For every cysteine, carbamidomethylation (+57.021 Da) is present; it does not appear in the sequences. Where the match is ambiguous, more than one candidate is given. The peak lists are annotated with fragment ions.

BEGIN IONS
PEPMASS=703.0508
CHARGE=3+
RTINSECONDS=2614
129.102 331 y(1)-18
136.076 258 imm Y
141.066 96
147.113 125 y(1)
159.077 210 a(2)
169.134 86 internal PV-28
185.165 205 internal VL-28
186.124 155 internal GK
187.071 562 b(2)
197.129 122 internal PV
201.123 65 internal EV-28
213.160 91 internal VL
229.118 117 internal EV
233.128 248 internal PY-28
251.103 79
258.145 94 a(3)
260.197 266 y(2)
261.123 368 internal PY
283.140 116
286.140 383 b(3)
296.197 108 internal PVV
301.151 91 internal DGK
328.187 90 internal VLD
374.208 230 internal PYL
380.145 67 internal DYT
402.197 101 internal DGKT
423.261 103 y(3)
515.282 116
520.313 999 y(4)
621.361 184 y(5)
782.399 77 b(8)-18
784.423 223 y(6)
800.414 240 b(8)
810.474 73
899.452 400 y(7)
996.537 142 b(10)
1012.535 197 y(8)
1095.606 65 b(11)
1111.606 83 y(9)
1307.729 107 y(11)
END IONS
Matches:
- GEVLDGKTPVVIDYTPYLK - 0.99
Elemental formula: C98H155N21O30
Monoisotopic mass: 2106.1249 Da
Bond coverage: 12 of 18
Neutral mass: 2106.131 Da
Residues the ladder does not order: G1-E2, L4-T8, P9-V10

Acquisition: Sample conditions: run type: standard. Fragment ions were generated by HCD. Source: synthetic peptides.